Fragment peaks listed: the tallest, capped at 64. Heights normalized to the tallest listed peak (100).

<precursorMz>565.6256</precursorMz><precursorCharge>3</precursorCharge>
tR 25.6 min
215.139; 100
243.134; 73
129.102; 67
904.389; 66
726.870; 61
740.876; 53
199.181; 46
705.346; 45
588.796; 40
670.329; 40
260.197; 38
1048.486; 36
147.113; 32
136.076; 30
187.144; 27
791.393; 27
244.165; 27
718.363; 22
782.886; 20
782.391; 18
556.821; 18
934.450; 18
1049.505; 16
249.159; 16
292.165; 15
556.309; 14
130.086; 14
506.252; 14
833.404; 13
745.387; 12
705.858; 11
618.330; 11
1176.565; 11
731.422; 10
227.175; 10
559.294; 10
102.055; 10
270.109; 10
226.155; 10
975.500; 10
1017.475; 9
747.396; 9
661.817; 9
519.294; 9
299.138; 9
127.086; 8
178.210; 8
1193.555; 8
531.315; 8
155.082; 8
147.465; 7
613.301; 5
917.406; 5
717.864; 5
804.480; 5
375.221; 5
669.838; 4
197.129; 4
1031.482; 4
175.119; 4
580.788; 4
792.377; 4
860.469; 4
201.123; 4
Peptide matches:
- LELYKNTQSNEDLK (0.99)
Modifications: none
Formula: C73H119N19O27
Precursor mass error: +1.6 ppm
Explained intensity: 60%
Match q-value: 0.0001
Residues whose order the peaks leave open: S9-E11
Labelled peaks:
102.055	Imm-E
129.102	y1-H2O
130.086	y1-NH3
136.076	Imm-Y
147.113	y1
215.139	a2
243.134	b2
260.197	y2
292.165	internal YK
375.221	y3
519.294	internal LYKN
588.796	y10(2+)
661.817	y11-NH3(2+)
670.329	y11(2+)
705.346	y6
717.864	y12-H2O(2+)
726.870	y12(2+)
782.391	y13-H2O(2+)
782.886	y13-NH3(2+)
791.393	y13(2+)
833.404	y7
917.406	y8-NH3
934.450	y8
1031.482	y9-NH3
1048.486	y9
1049.505	y9 M+1
1176.565	y10

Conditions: Sample details: run type: standard; material: synthetic tryptic peptide pool. MS2 spectra: HCD, acquired on Orbitrap Fusion ETD. The sample consists of synthetic peptides.